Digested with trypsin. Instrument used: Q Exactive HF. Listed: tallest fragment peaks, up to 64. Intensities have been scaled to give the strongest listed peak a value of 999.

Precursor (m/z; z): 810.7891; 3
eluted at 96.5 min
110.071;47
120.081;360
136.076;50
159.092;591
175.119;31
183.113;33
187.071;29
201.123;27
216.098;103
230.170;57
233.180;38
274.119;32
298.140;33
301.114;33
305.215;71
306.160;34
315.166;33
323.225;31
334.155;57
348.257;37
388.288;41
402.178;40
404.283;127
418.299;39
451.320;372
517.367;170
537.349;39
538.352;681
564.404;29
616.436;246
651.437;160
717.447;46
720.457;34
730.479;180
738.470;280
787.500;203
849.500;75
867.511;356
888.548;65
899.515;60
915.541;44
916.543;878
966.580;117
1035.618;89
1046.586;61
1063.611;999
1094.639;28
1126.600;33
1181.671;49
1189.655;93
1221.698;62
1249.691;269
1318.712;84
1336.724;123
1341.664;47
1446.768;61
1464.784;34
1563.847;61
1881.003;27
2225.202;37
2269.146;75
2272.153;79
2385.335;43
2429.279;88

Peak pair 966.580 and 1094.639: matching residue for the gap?
They sit 128.059 apart, and that matches glutamine (Q) (residue mass 128.059).

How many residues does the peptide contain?
16 residues.

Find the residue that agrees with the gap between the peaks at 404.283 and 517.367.
Gap 113.084: leucine or isoleucine (L/I), residue mass 113.084.

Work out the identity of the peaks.
| m/z | ion |
|---|---|
| 451.320 | y1 +K[TMTpro] |
| 538.352 | y2 +S |
| 651.437 | y3 +L |
| 738.470 | y4 +S |
| 867.511 | y5 +E |
| 966.580 | y6 +V |
| 1094.639 | y7 +Q |
| 1181.671 | y8 +S |
| 404.283 | b1 +[TMTpro]-V |
| 517.367 | b2 +L |
| 616.436 | b3 +V |
| 730.479 | b4 +N |
| 787.500 | b5 +G |
| 916.543 | b6 +E |
| 1063.611 | b7 +F |
| 1249.691 | b8 +W |
| 1336.724 | b9 +S |
| 1464.784 | b10 +Q |
| 1563.847 | b11 +V |
| 720.457 | y4-H2O |
| 849.500 | y5-H2O |
| 899.515 | b6-NH3 |
| 1046.586 | b7-NH3 |
| 1318.712 | b9-H2O |
| 1446.768 | b10-H2O |
| 888.548 | a6 |
| 1035.618 | a7 |
| 1221.698 | a8 |
| 183.113 | internal-SL-H2O |
| 187.071 | internal-GE |
| 201.123 | internal-SL |
| 216.098 | internal-SQ |
| 274.119 | internal-WS |
| 301.114 | internal-NGE |
| 306.160 | internal-FW-CO |
| 315.166 | internal-SQV |
| 334.155 | internal-FW |
| 402.178 | internal-WSQ |
| 120.081 | immonium F |
| 159.092 | immonium W |
| 305.215 | cleaved tag |

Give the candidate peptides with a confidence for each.
[TMTpro]-VLVNGEFWSQVESLSK[TMTpro]
Reliability: 99%
Close rivals: -

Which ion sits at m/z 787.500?
The ion b5 accounts for m/z 787.500: the first 5 residues (VLVNG), charge 1+.

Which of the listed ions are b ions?
b1, b2, b3, b4, b5, b6, b7, b8, b9, b10 and b11.